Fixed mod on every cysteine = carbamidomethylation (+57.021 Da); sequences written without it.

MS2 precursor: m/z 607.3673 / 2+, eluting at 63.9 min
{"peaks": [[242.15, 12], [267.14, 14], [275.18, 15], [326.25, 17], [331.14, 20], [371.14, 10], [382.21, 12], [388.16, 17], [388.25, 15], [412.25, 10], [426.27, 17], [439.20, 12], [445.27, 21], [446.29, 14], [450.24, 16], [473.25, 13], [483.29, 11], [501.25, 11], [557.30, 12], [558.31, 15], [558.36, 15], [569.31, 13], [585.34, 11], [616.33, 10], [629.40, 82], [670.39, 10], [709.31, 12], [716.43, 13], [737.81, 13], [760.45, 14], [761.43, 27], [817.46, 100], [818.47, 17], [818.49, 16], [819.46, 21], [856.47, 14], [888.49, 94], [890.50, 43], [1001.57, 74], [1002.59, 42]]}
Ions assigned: 242.15 is internal IQ, 326.25 is b3, 388.25 is y3, 445.27 is y4, 558.36 is y5, 585.34 is b6, 629.40 is y6, 760.45 is y7, 817.46 is y8, 888.49 is y9, 1001.57 is y10
Proposed peptide: VLLAGMALGIQK
Posterior probability: 99%
Not ruled out: none
Modified residues: none | Formula: C55H100N14O14S | Monoisotopic mass: 1212.7264 Da | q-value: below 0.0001 | Protein: Protein YIF1A (YIF1A, O95070) | Species: Homo sapiens | Termini: one end was not made by the enzyme | Stretches of unproven order: V1-L2, I10-K12

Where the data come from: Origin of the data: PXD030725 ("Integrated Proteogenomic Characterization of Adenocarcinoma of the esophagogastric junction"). The material is from Homo sapiens. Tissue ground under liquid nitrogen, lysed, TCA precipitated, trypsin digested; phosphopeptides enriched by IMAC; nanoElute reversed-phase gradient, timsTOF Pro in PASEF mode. Recorded for this sample: material: esophagogastric junction tissue. Enzyme used for proteolysis: trypsin.